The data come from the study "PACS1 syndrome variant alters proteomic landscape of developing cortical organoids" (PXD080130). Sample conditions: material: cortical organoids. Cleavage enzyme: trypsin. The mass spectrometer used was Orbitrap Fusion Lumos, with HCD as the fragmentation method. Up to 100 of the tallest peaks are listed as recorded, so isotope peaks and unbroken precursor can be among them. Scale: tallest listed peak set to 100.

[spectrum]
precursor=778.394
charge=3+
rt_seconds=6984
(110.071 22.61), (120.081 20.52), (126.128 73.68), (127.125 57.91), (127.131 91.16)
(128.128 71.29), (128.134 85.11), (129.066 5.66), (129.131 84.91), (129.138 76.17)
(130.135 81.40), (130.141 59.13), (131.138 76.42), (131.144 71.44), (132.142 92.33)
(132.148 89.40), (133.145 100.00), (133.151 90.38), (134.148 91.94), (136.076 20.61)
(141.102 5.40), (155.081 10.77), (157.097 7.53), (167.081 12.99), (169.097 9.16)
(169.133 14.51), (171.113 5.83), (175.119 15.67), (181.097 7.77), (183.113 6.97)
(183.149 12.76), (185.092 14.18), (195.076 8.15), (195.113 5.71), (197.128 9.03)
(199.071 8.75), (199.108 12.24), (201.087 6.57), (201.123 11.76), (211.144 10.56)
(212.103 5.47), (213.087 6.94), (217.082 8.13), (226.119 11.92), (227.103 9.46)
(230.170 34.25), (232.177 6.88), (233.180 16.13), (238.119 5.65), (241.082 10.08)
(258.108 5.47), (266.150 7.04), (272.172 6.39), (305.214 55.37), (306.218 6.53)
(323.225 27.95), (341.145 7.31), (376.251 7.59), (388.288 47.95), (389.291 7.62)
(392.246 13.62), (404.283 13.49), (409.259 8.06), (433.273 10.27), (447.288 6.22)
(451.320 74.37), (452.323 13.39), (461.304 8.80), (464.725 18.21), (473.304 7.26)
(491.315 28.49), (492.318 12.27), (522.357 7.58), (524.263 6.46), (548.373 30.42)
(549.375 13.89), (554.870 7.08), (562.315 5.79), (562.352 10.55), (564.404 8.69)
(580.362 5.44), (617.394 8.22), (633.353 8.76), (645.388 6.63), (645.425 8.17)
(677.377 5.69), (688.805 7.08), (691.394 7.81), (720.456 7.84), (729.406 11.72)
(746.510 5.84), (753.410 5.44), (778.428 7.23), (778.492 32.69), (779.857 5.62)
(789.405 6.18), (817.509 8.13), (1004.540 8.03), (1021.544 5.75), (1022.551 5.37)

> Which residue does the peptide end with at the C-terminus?
Residue: lysine (K).

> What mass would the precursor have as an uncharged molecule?
2332.160 Da; that is (m/z − 1.00728) times 3.

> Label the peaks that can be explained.
133.15 -> reporter; 132.14 -> reporter; 134.15 -> reporter; 127.13 -> reporter; 133.15 -> reporter; 132.15 -> reporter; 128.13 -> reporter; 129.13 -> reporter; 130.14 -> reporter; 131.14 -> reporter; 129.14 -> reporter; 451.32 -> y1+; 126.13 -> reporter; 131.14 -> reporter; 128.13 -> reporter; 130.14 -> reporter; 127.13 -> reporter; 305.21 -> intact tag; 110.07 -> immonium H; 120.08 -> immonium F; 464.73 -> b5++; 452.32 -> y1+ M+1; 433.27 -> b1+; 564.40 -> y2+; 688.81 -> b9++; 306.22 -> intact tag M+1; 746.51 -> y4-H3PO4+

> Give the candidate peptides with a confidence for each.
(+304.21)-QQHDDFADDIS(+79.97)LLK(+304.21)
ID confidence: 99%

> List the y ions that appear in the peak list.
y1 and y2.

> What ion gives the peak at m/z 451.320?
The identity of the m/z 451.320 peak is y1+: the last residue (K), charge 1+.

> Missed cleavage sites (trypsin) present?
None present.

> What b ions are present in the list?
b1, b5 and b9.